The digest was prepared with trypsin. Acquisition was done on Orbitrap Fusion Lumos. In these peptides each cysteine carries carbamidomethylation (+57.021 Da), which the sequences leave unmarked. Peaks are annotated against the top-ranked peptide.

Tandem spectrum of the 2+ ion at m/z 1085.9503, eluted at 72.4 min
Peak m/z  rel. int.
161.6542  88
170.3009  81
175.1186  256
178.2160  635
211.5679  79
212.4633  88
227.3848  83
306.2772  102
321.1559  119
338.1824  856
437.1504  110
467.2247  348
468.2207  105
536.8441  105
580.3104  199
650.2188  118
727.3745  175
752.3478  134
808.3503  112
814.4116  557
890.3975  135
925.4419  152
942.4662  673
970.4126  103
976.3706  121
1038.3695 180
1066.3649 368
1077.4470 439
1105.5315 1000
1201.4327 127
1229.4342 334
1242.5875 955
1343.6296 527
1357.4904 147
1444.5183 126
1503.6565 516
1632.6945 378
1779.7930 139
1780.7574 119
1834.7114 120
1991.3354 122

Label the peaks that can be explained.
175.12 [y1] | 338.18 [y2] | 467.22 [y3] | 580.31 [y4] | 727.37 [y5] | 814.41 [y6] | 942.47 [y7] | 1105.53 [y8] | 1242.59 [y9] | 1343.63 [y10] | 1503.66 [y11] | 752.35 [y11²⁺] | 1632.69 [y12] | 1779.79 [y13] | 890.40 [y13²⁺] | 970.41 [y14²⁺] | 1066.36 [b9] | 1229.43 [b10] | 1357.49 [b11] | 1444.52 [b12] | 321.16 [y2-NH3] | 925.44 [y7-NH3] | 808.35 [y12-NH3²⁺] | 650.22 [b6-H2O] | 1038.37 [a9] | 1201.43 [a10] | 1077.45 [parent-NH3²⁺] | 437.15 [internal CFE]

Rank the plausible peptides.
#1 GSSCFECTHYQSFLEYR, probability 99%